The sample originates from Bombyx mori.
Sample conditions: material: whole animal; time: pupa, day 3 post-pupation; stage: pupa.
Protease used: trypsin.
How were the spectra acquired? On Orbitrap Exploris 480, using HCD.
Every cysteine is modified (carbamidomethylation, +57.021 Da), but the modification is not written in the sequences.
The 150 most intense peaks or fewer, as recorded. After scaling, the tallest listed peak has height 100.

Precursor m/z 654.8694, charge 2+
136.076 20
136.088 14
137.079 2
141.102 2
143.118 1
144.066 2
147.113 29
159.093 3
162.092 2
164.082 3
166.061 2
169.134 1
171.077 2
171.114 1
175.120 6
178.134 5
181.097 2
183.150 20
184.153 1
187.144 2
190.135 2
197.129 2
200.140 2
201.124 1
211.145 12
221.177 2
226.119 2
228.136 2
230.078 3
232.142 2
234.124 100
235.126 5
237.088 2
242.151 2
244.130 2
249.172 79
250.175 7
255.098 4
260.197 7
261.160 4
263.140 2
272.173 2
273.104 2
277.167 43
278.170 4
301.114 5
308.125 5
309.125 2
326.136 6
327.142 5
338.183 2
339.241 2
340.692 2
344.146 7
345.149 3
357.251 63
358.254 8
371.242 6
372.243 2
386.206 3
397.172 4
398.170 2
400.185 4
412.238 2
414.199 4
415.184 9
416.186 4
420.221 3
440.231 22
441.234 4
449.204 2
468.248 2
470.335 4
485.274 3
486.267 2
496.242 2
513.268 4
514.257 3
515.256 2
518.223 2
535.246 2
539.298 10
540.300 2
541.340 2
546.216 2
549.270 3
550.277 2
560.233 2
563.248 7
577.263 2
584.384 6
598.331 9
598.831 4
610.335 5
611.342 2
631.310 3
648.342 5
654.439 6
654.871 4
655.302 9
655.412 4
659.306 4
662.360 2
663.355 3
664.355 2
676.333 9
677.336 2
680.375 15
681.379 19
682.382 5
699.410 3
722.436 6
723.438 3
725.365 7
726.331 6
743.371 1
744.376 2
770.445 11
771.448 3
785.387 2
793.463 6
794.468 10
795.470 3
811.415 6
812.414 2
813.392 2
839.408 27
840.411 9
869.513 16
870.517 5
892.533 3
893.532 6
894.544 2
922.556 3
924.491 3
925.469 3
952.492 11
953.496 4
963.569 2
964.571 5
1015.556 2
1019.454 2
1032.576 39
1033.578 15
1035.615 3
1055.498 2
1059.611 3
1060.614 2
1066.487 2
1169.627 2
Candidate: [Delta:H(2)C(2)]-IHYVADNIPIK (80%)
Observed mass: 1307.724 Da
Labelled peaks: a2 = 249.172, y3 = 357.251, b2 = 277.167, y9 = 1032.576, y1 = 147.113, b7 = 839.408, b3 = 440.231, int. IP-CO = 183.150, imm Y = 136.076, y8 = 869.513, y9 13C = 1033.578, int. IP = 211.145, b8 = 952.492, y7 = 770.445, b4 = 539.298, b7 13C = 840.411, y3 13C = 358.254, a2 13C = 250.175, y2 = 260.197, b6 = 725.365, y5 = 584.384, a7 = 811.415, int. ADN = 301.114, y8 13C = 870.517, b5 = 610.335, b8 13C = 953.496, int. ADNI = 414.199, y4 = 470.335, b3 13C = 441.234, int. VADN = 400.185, b2 13C = 278.170, prec++ = 654.871, a8 = 924.491, y6 = 699.410, y7 13C = 771.448, int. DN = 230.078, int. YV = 263.140, imm Y 13C = 137.079, y3-H2O = 339.241, int. YVAD = 449.204, b4 13C = 540.300, a7 13C = 812.414, int. NI-CO = 200.140, int. NI = 228.136, y9-NH3 = 1015.556, a3 = 412.238, y10 = 1169.627, b5 13C = 611.342, int. VA-CO = 143.118, int. VA = 171.114, int. IP-CO 13C = 184.153